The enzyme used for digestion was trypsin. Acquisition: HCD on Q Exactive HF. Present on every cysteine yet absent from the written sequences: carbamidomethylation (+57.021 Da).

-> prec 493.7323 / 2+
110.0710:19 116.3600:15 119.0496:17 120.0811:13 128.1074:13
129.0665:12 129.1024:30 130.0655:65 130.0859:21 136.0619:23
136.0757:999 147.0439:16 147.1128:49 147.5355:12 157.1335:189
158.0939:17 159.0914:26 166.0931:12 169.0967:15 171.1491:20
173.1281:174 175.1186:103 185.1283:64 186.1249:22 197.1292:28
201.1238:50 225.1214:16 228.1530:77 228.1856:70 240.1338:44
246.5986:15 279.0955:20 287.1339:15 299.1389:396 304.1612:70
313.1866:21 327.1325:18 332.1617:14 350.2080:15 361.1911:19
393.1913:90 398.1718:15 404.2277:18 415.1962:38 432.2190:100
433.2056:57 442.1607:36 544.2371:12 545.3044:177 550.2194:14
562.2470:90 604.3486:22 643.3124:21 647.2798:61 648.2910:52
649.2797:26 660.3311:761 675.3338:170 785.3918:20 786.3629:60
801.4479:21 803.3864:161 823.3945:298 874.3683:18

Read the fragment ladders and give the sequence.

Given a precursor m/z of 493.7323 and a charge of 2+, the neutral mass equals 985.450 Da.

We read the y series from the C-terminus, starting from water plus a proton (19.018):
y1 175.1186: +156.1008 = R
y2 304.1612: +129.0426 = E
y3 432.2190: +128.0578 = Q
y4 545.3044: +113.0854 = L/I
y5 660.3311: +115.0267 = D
y6 823.3945: +163.0634 = Y
Gap from the last y ion to MH+: 163.06 = Y

b ions, from the N-terminus, starting at a proton (1.007):
b2 327.1325: +326.1252 = tentatively Y + Y
b3 442.1607: +115.0282 = D

YYDIQER matches; calculated mass 985.451 Da. The mass differences alone cannot distinguish L from I.

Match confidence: secure
Fragment matches: 175.1186 y1 +R, 304.1612 y2 +E, 432.2190 y3 +Q, 545.3044 y4 +I, 660.3311 y5 +D, 823.3945 y6 +Y, 327.1325 b2 +YY, 442.1607 b3 +D, 158.0939 y1-17, 287.1339 y2-17, 415.1962 y3-17, 299.1389 a2, 279.0955 int. YD, 136.0757 immonium Y
Likely also present: ALQLEEER (2+), giving 185.1283 b2, 313.1866 b3, 433.2056 y3, 562.2470 y4, 675.3338 y5, 803.3864 y6